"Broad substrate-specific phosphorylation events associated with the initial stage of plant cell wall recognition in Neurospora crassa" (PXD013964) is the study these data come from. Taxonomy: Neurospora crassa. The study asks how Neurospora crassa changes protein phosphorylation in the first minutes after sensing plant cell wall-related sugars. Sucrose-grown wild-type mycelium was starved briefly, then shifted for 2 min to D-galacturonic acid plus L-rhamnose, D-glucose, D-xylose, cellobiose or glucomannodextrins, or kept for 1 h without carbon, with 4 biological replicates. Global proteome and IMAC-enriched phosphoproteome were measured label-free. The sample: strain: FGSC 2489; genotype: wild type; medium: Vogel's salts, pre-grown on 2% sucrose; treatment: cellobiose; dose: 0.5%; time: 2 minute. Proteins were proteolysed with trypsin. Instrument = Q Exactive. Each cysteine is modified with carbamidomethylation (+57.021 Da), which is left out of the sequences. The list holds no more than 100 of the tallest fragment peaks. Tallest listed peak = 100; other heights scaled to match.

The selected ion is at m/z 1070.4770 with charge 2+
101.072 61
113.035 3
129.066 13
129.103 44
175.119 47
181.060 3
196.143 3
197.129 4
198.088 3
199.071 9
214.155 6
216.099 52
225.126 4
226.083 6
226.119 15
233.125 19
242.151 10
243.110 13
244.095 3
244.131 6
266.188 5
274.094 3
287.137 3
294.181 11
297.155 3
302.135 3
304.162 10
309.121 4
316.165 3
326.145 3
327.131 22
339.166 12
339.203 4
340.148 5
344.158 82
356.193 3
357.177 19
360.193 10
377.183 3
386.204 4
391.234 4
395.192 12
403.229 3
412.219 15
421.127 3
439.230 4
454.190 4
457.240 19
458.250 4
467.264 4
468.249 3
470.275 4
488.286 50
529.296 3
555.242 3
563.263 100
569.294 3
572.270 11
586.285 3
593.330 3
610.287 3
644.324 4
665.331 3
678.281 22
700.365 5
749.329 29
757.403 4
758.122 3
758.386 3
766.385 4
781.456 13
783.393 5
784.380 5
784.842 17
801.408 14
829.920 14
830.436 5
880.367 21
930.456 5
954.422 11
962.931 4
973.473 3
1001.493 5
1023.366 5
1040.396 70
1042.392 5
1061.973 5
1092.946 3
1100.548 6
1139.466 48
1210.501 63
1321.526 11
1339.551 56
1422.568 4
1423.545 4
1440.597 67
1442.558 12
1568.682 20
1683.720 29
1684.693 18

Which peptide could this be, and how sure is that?
* TNQLDKTEAVCMADCVER (secure, 99%)

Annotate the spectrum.
175.12,y1 +R
304.16,y2 +E
403.23,y3 +V
563.26,y4 +C
678.28,y5 +D
749.33,y6 +A
880.37,y7 +M
1040.40,y8 +C
1139.47,y9 +V
1210.50,y10 +A
1339.55,y11 +E
1440.60,y12 +T
1568.68,y13 +K
784.84,y13++
1683.72,y14 +D
962.93,y16++ +QL
216.10,b2 +TN
344.16,b3 +Q
457.24,b4 +L
572.27,b5 +D
700.37,b6 +K
801.41,b7 +T
930.46,b8 +E
1001.49,b9 +A
1100.55,b10 +V
287.14,y2-NH3
386.20,y3-NH3
1023.37,y8-NH3
1321.53,y11-H2O
1422.57,y12-H2O
1423.55,y12-NH3
954.42,y16-NH3++
198.09,b2-H2O
199.07,b2-NH3
326.15,b3-H2O
327.13,b3-NH3
439.23,b4-H2O
555.24,b5-NH3
783.39,b7-H2O
784.38,b7-NH3
316.17,a3
1061.97,p-NH3++
214.16,QL-CO internal
242.15,QL internal
243.11,NQ internal
244.13,DK internal
302.14,TEA internal
356.19,NQL internal
357.18,QLD internal
101.07,imm. Q

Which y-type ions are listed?
y1, y2, y3, y4, y5, y6, y7, y8, y9, y10, y11, y12, y13, y14 and y16.

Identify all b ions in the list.
b2, b3, b4, b5, b6, b7, b8, b9 and b10.

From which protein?
Mitochondrial import inner membrane translocase subunit tim8 (tim8, Q9Y8C0), residues 54 to 71.